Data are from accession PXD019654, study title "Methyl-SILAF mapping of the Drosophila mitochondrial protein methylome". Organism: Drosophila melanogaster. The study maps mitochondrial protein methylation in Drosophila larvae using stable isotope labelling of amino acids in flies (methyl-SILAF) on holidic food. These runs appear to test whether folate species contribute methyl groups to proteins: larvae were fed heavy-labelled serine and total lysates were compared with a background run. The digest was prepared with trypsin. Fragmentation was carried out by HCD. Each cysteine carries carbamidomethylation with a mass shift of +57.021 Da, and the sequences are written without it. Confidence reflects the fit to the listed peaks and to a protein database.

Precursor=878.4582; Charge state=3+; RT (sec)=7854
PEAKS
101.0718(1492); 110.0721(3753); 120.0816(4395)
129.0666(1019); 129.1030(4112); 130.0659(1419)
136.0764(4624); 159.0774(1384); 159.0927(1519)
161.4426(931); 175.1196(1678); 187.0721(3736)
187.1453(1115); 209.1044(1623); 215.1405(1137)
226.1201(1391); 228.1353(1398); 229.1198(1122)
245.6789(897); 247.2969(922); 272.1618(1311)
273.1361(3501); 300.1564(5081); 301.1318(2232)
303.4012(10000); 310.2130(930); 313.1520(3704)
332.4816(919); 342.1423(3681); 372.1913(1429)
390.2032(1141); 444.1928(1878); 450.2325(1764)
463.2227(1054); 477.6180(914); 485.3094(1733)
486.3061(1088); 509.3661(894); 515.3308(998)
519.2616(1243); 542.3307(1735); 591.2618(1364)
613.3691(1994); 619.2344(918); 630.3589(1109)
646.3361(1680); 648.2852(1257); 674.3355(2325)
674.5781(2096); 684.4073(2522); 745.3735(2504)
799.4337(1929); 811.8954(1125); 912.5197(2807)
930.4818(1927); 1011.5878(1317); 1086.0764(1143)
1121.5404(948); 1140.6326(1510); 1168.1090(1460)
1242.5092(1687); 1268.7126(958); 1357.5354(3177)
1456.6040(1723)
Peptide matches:
* DALYCALTDKVDKEVLDAAGPQLK [very high]
Molecular formula: C115H189N29O39S; Mass error: +4.2 ppm; Share of listed intensity explained: 33%; Cleavages seen: 11 of 23; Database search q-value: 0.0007; Neutral mass: 2632.353 Da
Fragment matches: immonium Q (101.0718) | y1-H2O+ (129.1030) | immonium Y (136.0764) | a2+ (159.0774) | b2+ (187.0721) | int(AGP) (226.1201) | a3+ (272.1618) | b3+ (300.1564) | b4+ (463.2227) | y4+ (485.3094) | y5+ (542.3307) | y6+ (613.3691) | y7+ (684.4073) | y8+ (799.4337) | b14++ (811.8954) | y9+ (912.5197) | y10+ (1011.5878) | y20++ (1086.0764) | y11+ (1140.6326)